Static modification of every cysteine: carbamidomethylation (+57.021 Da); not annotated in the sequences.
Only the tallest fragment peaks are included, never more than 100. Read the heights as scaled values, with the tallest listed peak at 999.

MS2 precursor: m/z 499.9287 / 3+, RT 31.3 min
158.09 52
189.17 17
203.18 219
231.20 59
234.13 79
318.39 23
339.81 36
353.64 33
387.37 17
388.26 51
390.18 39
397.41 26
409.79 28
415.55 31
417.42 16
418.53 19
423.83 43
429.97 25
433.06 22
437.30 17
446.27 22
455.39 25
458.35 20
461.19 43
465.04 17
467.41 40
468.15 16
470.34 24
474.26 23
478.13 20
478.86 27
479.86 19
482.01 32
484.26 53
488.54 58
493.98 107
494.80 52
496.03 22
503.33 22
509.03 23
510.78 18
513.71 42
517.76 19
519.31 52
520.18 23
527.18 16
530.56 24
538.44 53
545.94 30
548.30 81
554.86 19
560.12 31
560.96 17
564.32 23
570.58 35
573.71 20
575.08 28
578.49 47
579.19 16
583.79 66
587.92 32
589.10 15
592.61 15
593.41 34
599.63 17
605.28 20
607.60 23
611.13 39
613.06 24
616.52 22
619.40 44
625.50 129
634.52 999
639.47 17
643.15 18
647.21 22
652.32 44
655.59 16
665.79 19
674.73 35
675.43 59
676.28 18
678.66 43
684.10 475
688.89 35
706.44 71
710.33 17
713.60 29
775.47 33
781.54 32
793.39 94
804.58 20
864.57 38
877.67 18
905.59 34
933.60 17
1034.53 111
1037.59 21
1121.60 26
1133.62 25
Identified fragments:
234.13 → y2 +SK
625.50 → y5 +YVE
781.54 → y6 +R
455.39 → y7^2 +K
1037.59 → y8 +Q
634.52 → y10^2 +TE
684.10 → y11^2 +V
231.20 → b2 +MV
461.19 → b4 +TE
203.18 → a2
493.98 → precursor-H2O^3
Assignment: MVTEQKRYVESK
Posterior probability: 99%
Runners-up: none in contention
Modifications: none | Theoretical neutral mass: 1496.7657 Da | Error: -1.0 ppm | Cleavages seen: 7 of 11 | From protein: Titin (TTN, A0ABM5EUM0) | Order not shown by the fragments: T3-E4, Y8-E10, S11-K12

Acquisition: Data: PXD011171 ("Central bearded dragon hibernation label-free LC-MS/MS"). The biological material was derived from Pogona vitticeps. For digestion, trypsin was used. Instrument used: Orbitrap Fusion Lumos. Fragments were measured at unit resolution, so match them within 0.5 m/z.